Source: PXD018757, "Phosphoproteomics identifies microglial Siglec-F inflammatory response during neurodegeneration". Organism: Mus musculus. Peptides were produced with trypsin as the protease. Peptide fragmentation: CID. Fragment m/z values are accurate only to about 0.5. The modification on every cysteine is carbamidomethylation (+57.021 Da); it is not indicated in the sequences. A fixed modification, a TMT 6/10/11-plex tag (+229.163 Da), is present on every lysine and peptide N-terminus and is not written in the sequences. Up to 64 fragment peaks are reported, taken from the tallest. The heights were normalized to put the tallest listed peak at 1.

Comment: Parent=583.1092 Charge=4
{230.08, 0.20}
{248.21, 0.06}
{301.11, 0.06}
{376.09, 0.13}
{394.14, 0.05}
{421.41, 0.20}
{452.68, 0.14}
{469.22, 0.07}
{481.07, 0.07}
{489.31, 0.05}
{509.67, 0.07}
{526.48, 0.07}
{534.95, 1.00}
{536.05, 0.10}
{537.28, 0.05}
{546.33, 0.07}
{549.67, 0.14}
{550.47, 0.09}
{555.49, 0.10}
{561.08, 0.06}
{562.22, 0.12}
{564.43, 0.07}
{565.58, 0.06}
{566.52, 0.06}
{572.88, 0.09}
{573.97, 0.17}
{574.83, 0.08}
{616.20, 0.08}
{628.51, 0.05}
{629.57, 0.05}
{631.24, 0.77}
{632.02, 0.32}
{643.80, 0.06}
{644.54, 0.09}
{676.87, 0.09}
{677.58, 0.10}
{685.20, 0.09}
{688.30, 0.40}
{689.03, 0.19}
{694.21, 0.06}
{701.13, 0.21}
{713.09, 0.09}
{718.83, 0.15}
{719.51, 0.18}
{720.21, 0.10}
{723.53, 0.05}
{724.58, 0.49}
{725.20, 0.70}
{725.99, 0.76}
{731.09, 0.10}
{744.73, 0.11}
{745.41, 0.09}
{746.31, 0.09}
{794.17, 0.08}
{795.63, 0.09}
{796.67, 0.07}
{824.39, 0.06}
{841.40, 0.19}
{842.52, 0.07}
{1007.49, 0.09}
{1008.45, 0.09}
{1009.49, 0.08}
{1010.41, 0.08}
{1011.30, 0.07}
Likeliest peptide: AVFKGGQDNIPVLKR (99%)
Molecular formula: C98[13C]12H184N25[15N]3O26; Theoretical neutral mass: 2328.4250 Da; Precursor error: -7.4 ppm; Share of listed intensity explained: 31%; Species: Mus musculus; Observed mass: 2328.408 Da; Residues the ladder does not order: V2-G5, G6-Q7, P11-R15
What each peak is: 534.95 [y7^2], 631.24 [b8^2], 688.30 [b9^2], 421.41 [y5^2], 841.40 [y5], 573.97 [b7^2], 745.41 [b10^2], 685.20 [y10^2], 842.52 [y5+i], 301.11 [b1], 628.51 [y3-NH3]